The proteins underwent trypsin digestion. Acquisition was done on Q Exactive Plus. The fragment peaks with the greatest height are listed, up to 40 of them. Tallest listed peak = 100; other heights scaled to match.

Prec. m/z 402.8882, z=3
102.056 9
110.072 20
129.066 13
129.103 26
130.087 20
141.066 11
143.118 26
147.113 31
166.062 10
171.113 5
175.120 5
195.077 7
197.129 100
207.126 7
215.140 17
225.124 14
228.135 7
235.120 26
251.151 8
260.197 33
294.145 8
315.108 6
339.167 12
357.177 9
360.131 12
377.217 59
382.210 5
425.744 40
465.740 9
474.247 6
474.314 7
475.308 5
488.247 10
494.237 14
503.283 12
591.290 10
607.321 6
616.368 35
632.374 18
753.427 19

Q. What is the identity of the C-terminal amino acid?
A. Lysine, written K.

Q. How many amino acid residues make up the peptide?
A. The peptide is 10 residues long.

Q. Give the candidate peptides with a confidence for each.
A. ELNPHLNELK
Assignment confidence: 99%

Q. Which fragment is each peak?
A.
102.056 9 a1
110.072 20 immonium H
129.066 13 n/a
129.103 26 y1-H2O
130.087 20 y1-NH3
141.066 11 n/a
143.118 26 n/a
147.113 31 y1
166.062 10 n/a
171.113 5 n/a
175.120 5 n/a
195.077 7 n/a
197.129 100 n/a
207.126 7 PH-CO internal
215.140 17 a2
225.124 14 b2-H2O
228.135 7 LN internal
235.120 26 PH internal
251.151 8 HL internal
260.197 33 y2
294.145 8 n/a
315.108 6 n/a
339.167 12 b3-H2O
357.177 9 b3
360.131 12 n/a
377.217 59 y6++
382.210 5 n/a
425.744 40 y7++
465.740 9 n/a
474.247 6 y8-NH3++
474.314 7 n/a
475.308 5 n/a
488.247 10 n/a
494.237 14 HLNE internal
503.283 12 y4
591.290 10 b5
607.321 6 n/a
616.368 35 y5
632.374 18 n/a
753.427 19 y6